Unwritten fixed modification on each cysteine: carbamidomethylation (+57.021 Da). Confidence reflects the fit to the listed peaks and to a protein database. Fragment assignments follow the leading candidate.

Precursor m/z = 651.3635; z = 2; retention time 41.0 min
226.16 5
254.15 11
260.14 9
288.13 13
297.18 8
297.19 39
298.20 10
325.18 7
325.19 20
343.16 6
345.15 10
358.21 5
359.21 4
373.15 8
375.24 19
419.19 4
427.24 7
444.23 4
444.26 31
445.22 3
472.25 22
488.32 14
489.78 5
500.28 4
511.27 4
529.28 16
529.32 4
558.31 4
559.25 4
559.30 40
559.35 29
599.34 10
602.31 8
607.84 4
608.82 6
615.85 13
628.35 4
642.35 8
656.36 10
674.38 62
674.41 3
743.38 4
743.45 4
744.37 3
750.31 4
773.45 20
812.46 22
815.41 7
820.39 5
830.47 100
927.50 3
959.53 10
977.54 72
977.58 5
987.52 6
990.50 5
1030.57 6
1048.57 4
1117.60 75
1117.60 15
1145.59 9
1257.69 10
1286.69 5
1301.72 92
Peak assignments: 375.24 = y3 +ISR, 488.32 = y4 +I, 559.35 = y5 +A, 674.38 = y6 +D, 773.45 = y7 +V, 830.47 = y8 +G, 977.54 = y9 +F, 1048.57 = y10 +A, 1117.60 = y11 +S[Dehydrated], 559.30 = y11^2, 615.85 = y12^2 +L, 254.15 = b3 +ALS[Dehydrated], 325.19 = b4 +A, 472.25 = b5 +F, 529.28 = b6 +G, 628.35 = b7 +V, 743.38 = b8 +D, 927.50 = b10 +AI, 358.21 = y3-NH3, 656.36 = y6-H2O, 812.46 = y8-H2O, 959.53 = y9-H2O, 1030.57 = y10-H2O, 511.27 = b6-H2O, 226.16 = a3, 297.19 = a4, 444.26 = a5, 642.35 = precursor-H2O^2, 1301.72 = precursor, 288.13 = internal S[Dehydrated]AF, 343.16 = internal GVDA, 345.15 = internal S[Dehydrated]AFG, 419.19 = internal FGVD
Match: ALS[Dehydrated]AFGVDAIISR (favoured, 80%); something else (outside chance, 20%)
Observed mass: 1300.712 Da

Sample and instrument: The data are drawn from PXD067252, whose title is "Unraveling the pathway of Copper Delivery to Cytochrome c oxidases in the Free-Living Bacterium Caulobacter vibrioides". The origin of the sample is Caulobacter vibrioides NA1000. Sample conditions: strain: NA1000; material: whole cells. Proteins were digested with trypsin. What were the spectra measured on? timsTOF Pro.